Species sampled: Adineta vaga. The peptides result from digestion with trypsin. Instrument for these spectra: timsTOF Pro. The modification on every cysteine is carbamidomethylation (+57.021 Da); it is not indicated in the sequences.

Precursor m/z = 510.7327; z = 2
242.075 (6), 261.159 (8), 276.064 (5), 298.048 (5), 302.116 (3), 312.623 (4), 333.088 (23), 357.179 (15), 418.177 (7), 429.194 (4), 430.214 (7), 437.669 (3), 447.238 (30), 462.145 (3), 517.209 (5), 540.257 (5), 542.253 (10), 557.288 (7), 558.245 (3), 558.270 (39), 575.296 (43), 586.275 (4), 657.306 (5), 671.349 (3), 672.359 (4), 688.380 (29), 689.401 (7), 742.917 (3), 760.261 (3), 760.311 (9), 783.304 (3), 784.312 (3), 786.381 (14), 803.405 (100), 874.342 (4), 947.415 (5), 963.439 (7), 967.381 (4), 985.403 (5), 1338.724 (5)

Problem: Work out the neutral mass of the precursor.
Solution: With 1.00728 as the proton mass, (m/z − 1.00728) × 2 = 1019.451 Da.

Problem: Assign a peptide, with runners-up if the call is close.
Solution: GCDIQWNK
Match confidence: 0.99

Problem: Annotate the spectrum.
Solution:
mz,ion
261.159,y2
447.238,y3
575.296,y4
688.380,y5
803.405,y6
963.439,y7
333.088,b3
760.311,b6
430.214,y3-NH3
557.288,y4-H2O
558.270,y4-NH3
671.349,y5-NH3
786.381,y6-NH3
276.064,internal CD
357.179,internal DIQ
517.209,internal CDIQ

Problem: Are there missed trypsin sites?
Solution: Zero missed sites.

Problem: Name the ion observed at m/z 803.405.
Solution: The ion y6 accounts for m/z 803.405: the last 6 residues (DIQWNK), charge 1+.